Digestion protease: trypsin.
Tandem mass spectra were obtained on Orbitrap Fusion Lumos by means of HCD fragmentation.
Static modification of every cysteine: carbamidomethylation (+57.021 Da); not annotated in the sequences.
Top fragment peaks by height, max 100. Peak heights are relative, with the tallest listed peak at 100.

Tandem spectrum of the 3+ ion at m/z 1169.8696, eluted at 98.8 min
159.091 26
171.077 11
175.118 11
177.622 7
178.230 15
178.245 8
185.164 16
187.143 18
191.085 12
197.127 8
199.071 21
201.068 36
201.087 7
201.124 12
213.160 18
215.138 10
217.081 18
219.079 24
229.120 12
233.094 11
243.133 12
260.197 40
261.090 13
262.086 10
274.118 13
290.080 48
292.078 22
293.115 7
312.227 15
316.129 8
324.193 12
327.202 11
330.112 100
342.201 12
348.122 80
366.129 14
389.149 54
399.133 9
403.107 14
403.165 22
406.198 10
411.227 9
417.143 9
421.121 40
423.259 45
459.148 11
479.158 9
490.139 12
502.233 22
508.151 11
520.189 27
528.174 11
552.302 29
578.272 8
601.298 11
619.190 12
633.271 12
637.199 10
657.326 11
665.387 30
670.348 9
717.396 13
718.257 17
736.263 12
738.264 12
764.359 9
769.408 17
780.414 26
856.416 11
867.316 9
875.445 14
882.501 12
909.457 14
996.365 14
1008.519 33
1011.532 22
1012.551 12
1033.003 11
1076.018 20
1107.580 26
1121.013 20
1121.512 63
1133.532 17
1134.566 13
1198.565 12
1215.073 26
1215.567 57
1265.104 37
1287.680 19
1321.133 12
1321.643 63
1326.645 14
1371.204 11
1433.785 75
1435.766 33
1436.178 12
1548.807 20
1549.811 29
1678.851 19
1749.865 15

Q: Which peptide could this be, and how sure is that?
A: MSEMCEVLVYDSWEAEDPTKVVEDIEYLK (99%)

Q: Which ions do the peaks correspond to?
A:
159.091: imm(W)
191.085: a2
201.068: b2-H2O
219.079: b2
260.197: y2
312.227: int. VLV
324.193: y5-H2O(2+)
327.202: int. PTK
330.112: b3-H2O
342.201: int. EVL
348.122: b3
366.129: int. YDS
389.149: int. CEV
403.107: int. EMC-H2O
406.198: int. IEY
421.121: int. EMC
423.259: y3
479.158: b4
502.233: int. CEVL
508.151: int. SEMC
520.189: int. MCEV
552.302: y4
665.387: y5
717.396: y12(2+)
780.414: y6
867.316: b7
909.457: y7
1008.519: y8
1076.018: y18(2+)
1107.580: y9
1133.532: y19(2+)
1215.073: y20(2+)
1215.567: y20(2+) iso1
1321.133: y22(2+)
1433.785: y12
1548.807: y13
1549.811: y13 iso1

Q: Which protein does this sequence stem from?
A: NADH dehydrogenase [ubiquinone] 1 alpha subcomplex subunit 10, mitochondrial (Ndufa10, Q99LC3), residues 249 to 277.

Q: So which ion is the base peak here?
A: That's b3-H2O at m/z 330.112, in other words the first 3 residues (MSE), charge 1+ after loss of water.